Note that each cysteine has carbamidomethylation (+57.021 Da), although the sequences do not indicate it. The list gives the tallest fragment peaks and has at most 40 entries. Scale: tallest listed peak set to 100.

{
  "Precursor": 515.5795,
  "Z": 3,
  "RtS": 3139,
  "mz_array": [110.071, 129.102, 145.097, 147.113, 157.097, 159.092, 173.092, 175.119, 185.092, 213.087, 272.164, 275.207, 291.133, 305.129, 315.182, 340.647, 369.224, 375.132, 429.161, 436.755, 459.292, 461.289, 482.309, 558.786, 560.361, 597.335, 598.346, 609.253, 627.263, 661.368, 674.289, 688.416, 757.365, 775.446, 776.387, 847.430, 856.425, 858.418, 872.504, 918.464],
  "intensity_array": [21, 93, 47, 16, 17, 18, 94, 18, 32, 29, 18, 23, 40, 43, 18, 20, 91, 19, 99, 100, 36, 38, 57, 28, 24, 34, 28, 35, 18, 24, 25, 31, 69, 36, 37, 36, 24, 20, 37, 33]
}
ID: PDTDPTAADAEWKK
Confidence in the match: firm
Mods: none | Molecular formula: C67H101N17O25 | Intensity explained: 37% | Protein: Calponin-homology (CH) domain-containing protein (NEMVEDRAFT_v1g239614, A7RNL3) | Species: Nematostella vectensis
Assigned peaks: 147.113 (y1); 275.207 (y2); 461.289 (y3); 661.368 (y5); 776.387 (y6); 847.430 (y7); 918.464 (y8); 558.786 (y10^2); 213.087 (b2); 429.161 (b4); 627.263 (b6); 129.102 (y1-H2O); 609.253 (b6-H2O); 185.092 (a2); 159.092 (imm W)

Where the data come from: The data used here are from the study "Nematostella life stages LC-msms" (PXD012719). The analysed material came from Nematostella vectensis. Enzyme: trypsin. Fragmentation was carried out by HCD, with Q Exactive as the instrument.